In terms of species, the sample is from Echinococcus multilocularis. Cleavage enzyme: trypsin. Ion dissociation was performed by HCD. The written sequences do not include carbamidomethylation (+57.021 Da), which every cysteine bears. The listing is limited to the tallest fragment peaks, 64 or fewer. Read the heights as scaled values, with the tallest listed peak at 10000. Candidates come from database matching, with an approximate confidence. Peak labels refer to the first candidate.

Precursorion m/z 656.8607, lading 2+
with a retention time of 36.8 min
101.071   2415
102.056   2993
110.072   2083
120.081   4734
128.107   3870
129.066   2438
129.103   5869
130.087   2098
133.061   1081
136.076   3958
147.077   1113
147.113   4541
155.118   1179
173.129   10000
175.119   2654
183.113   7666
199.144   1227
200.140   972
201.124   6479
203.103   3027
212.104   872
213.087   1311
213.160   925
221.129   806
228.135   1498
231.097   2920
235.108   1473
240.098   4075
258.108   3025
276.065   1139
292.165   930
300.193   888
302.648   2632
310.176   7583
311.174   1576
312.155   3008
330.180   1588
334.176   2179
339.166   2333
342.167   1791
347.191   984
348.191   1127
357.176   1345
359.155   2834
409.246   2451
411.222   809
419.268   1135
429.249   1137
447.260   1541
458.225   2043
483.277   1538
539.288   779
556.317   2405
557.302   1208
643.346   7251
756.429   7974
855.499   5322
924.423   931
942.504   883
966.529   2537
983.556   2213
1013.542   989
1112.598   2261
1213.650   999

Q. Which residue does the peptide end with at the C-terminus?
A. Lysine (K).

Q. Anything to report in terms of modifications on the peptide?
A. No, none to report.

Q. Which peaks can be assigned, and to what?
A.
ion	m/z
y1	147.113
y2	310.176
y3	409.246
y4	556.317
y5	643.346
y6	756.429
y7	855.499
y8	983.556
y9	1112.598
y10	1213.650
b2	201.124
b4	458.225
y1-H2O	129.103
y1-NH3	130.087
y2-H2O	292.165
y8-NH3	966.529
y8-H2O^2	483.277
b2-H2O	183.113
b3-H2O	312.155
b5-H2O	539.288
a2	173.129
internal QV-CO	200.140
internal TE-CO	203.103
internal TE-H2O	213.087
internal VL	213.160
internal QV	228.135
internal TE	231.097
internal SF	235.108
internal EQ-H2O	240.098
internal EQ	258.108
internal VLS	300.193
internal LSF-H2O	330.180
internal SFV	334.176
internal EQV-H2O	339.166
internal LSF	348.191
internal EQV	357.176
internal TEQ	359.155
internal VLSF	447.260
immonium Q	101.071
immonium E	102.056
immonium F	120.081
immonium Y	136.076

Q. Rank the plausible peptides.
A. VTEQVLSFVYK (99%)

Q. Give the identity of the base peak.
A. The ion observed at m/z 173.129 is a2. It represents the first 2 residues (VT), charge 1+, minus CO.

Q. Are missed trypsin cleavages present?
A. The peptide contains none.

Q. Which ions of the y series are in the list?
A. y1, y2, y3, y4, y5, y6, y7, y8, y9 and y10.